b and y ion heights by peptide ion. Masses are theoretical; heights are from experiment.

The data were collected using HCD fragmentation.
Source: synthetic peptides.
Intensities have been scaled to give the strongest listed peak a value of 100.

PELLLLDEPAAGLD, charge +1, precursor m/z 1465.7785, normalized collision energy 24
    340.187;3 b(3)
    453.271;5 b(4)
    543.277;32 y(6)
    566.355;14 b(5)
    672.320;17 y(7)
    679.439;26 b(6)
    787.347;6 y(8)
    794.466;33 b(7)
    900.431;15 y(9)
    923.508;100 b(8)
    1013.515;10 y(10)
    1020.561;6 b(9)
    1091.598;19 b(10)
    1126.599;4 y(11)
    1162.635;56 b(11)
    1219.657;19 b(12)
    1239.683;4 y(12)
    1332.741;49 b(13)

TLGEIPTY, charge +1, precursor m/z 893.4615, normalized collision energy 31
    215.139;30 b(2)
    272.160;23 b(3)
    283.129;20 y(2)
    380.182;100 y(3)
    401.203;69 b(4)
    493.266;5 y(4)
    514.287;10 b(5)

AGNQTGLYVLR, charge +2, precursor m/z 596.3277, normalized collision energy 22
    129.066;4 b(2)
    175.119;17 y(1)
    243.109;30 b(3)
    288.203;27 y(2)
    371.167;36 b(4)
    387.271;25 y(3)
    472.215;31 b(5)
    475.277;11 y(8)^2
    529.237;3 b(6)
    532.298;32 y(9)^2
    550.335;48 y(4)
    560.809;9 y(10)^2
    642.321;9 b(7)
    663.419;14 y(5)
    720.440;100 y(6)
    805.384;5 b(8)
    821.488;80 y(7)
    904.452;5 b(9)
    949.547;18 y(8)
    1017.536;4 b(10)
    1063.589;1 y(9)

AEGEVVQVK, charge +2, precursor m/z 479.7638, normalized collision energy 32
    147.113;9 y(1)
    201.087;50 b(2)
    246.181;14 y(2)
    258.108;12 b(3)
    374.240;22 y(3)
    387.151;3 b(4)
    473.308;37 y(4)
    572.377;32 y(5)
    701.419;9 y(6)
    758.441;100 y(7)
    887.483;5 y(8)

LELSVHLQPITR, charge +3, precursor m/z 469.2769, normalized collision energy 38
    175.119;19 y(1)
    243.134;32 b(2)
    276.167;7 y(2)
    389.251;3 y(3)
    432.756;52 y(7)^2
    482.290;5 y(8)^2
    486.303;78 y(4)
    525.806;7 y(9)^2
    582.348;7 y(10)^2
    614.362;63 y(5)
    646.870;1 y(11)^2
    679.377;4 b(6)
    727.446;100 y(6)
    864.505;51 y(7)
    963.573;7 y(8)
    1050.605;11 y(9)

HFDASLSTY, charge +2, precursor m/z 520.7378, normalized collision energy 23
    182.081;100 y(1)
    283.129;60 y(2)
    285.135;4 b(2)
    336.161;4 b(6)^2
    370.161;11 y(3)
    379.677;5 b(7)^2
    400.162;2 b(3)
    471.199;5 b(4)
    483.245;1 y(4)
    558.231;14 b(5)
    671.315;49 b(6)
    758.347;56 b(7)
    859.394;50 b(8)

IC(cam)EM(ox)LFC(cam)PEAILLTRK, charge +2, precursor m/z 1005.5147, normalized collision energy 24
    274.122;10 b(2)
    303.214;5 y(2)
    403.165;11 b(3)
    404.262;19 y(3)
    517.346;21 y(4)
    550.200;25 b(4)
    630.430;32 y(5)
    663.284;24 b(5)
    743.514;8 y(6)
    804.436;27 y(13)^2
    810.352;28 b(6)
    814.551;7 y(7)
    868.957;49 y(14)^2
    932.462;8 b(15)^2
    948.973;35 y(15)^2
    970.383;25 b(7)
    1040.646;100 y(9)
    1200.677;83 y(10)
    1267.516;8 b(10)
    1347.745;65 y(11)
    1380.600;6 b(11)
    1460.829;22 y(12)
    1493.684;9 b(12)
    1607.865;6 y(13)
    1736.907;7 y(14)

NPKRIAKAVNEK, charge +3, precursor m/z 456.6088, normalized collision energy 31
    147.113;15 y(1)
    276.155;4 y(2)
    390.198;7 y(3)
    489.267;7 y(4)
    489.814;4 b(9)^2
    514.814;6 y(9)^2
    546.835;7 b(10)^2
    560.304;18 y(5)
    578.862;19 y(10)^2
    611.357;10 b(11)^2
    627.388;100 y(11)^2
    680.420;4 b(6)
    688.399;8 y(6)
    759.436;3 y(7)

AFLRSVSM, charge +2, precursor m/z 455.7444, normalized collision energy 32
    150.058;71 y(1)
    219.113;15 b(2)
    237.090;43 y(2)
    332.197;2 b(3)
    488.298;12 b(4)
    575.330;24 b(5)
    579.292;21 y(5)
    674.398;33 b(6)
    692.376;100 y(6)
    761.430;25 b(7)
    839.444;14 y(7)

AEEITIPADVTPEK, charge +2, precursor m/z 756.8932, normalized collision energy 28
    201.087;17 b(2)
    330.130;31 b(3)
    373.208;13 y(3)
    428.724;2 y(8)^2
    443.214;8 b(4)
    474.256;6 y(4)
    544.261;11 b(5)
    573.324;4 y(5)
    657.345;5 b(6)
    688.351;2 y(6)
    759.388;2 y(7)
    856.441;100 y(8)
    969.525;14 y(9)
    1070.573;29 y(10)
    1183.657;6 y(11)
    1312.699;2 y(12)

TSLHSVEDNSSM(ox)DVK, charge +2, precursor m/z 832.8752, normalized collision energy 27
    147.113;20 y(1)
    246.181;47 y(2)
    361.208;7 y(3)
    439.230;67 b(4)
    508.244;13 y(4)
    526.262;40 b(5)
    595.276;7 y(5)
    625.330;20 b(6)
    682.293;100 y(12)^2
    710.288;13 b(13)^2
    738.835;20 y(13)^2
    754.373;13 b(7)
    796.351;13 y(7)
    869.400;20 b(8)
    911.378;20 y(8)
    1040.420;47 y(9)
    1070.475;7 b(10)
    1139.489;47 y(10)
    1226.521;80 y(11)
    1363.579;7 y(12)
    1419.569;20 b(13)

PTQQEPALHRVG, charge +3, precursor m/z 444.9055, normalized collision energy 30
    175.108;8 y(2)
    199.108;15 b(2)
    234.638;23 y(4)^2
    291.180;15 y(5)^2
    326.698;5 y(6)^2
    327.166;11 b(3)
    331.209;25 y(3)
    375.224;64 y(7)^2
    455.225;26 b(4)
    468.268;87 y(4)
    503.775;8 y(9)^2
    567.804;9 y(10)^2
    579.804;57 b(10)^2
    581.352;56 y(5)
    584.267;51 b(5)
    618.328;31 y(11)^2
    652.389;34 y(6)
    749.442;100 y(7)
    752.357;14 b(7)
    878.484;17 y(8)
    1006.543;14 y(9)

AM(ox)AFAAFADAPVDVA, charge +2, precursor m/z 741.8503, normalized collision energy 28
    189.123;35 y(2)
    219.080;18 b(2)
    290.117;30 b(3)
    500.271;96 y(5)
    508.222;29 b(5)
    571.309;29 y(6)
    579.260;79 b(6)
    726.328;73 b(7)
    797.365;35 b(8)
    912.392;50 b(9)
    983.429;100 b(10)
    1294.577;39 b(13)

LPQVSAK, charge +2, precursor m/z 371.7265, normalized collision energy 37
    147.113;100 y(1)
    211.144;39 b(2)
    218.150;46 y(2)
    305.182;96 y(3)
    315.184;46 y(6)^2
    339.203;9 b(3)
    404.250;61 y(4)
    532.309;38 y(5)
    629.362;23 y(6)